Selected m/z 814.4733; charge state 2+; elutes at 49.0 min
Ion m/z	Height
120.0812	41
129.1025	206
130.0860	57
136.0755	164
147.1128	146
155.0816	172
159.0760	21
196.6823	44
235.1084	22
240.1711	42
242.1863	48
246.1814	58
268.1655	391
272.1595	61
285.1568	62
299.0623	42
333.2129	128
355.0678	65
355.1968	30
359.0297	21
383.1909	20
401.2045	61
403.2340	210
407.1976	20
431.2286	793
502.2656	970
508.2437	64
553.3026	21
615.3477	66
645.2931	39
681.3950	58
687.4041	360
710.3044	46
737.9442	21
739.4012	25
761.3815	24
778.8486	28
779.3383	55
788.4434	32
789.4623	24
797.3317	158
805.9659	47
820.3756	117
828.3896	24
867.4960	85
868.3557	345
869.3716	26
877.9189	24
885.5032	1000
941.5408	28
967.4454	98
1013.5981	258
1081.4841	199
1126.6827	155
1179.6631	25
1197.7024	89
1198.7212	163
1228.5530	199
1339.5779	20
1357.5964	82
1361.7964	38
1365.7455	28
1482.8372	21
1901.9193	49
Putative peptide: (+26.02)-AGLYALKPTPGTVSVK
Probability correct: 90%
Competing matches: n/a
PTMs: an acetaldehyde adduct on the N-terminus | Calculated mass: 1626.9345 Da | Mass error: -1.5 ppm | Intensity explained: 69% | Backbone bonds with an ion: 11 of 15 | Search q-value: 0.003 | Source protein: Amidase domain-containing protein (SMACR_07005, A0A8S8ZT19) | Location: 291-306 | Observed mass: 1626.932 Da
Interpreted peaks: 147.1128 -> y1+; 246.1814 -> y2+; 333.2129 -> y3+; 687.4041 -> y7+; 788.4434 -> y8+; 885.5032 -> y9+; 1013.5981 -> y10+; 1126.6827 -> y11+; 155.0816 -> b2+; 268.1655 -> b3+; 431.2286 -> b4+; 502.2656 -> b5+; 615.3477 -> b6+; 941.5408 -> b9+; 129.1025 -> y1-H2O+; 130.0860 -> y1-NH3+; 867.4960 -> y9-H2O+; 1365.7455 -> b14-NH3+; 240.1711 -> a3+; 403.2340 -> a4+; 805.9659 -> precursor-NH3++; 159.0760 -> GT internal; 235.1084 -> YA internal; 242.1863 -> LK internal; 355.1968 -> PGTV internal; 136.0755 -> immonium Y

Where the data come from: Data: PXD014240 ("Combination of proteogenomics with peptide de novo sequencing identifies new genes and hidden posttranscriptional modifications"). The origin of the sample is Sordaria macrospora. The sample: strain: R19027 (wild type); genotype: wild type; genome: PRJNA391581; material: mycelium; time: 7 days; medium: BMM liquid medium; method: trypsin digestion, pH 8. Peptides were produced with trypsin as the protease.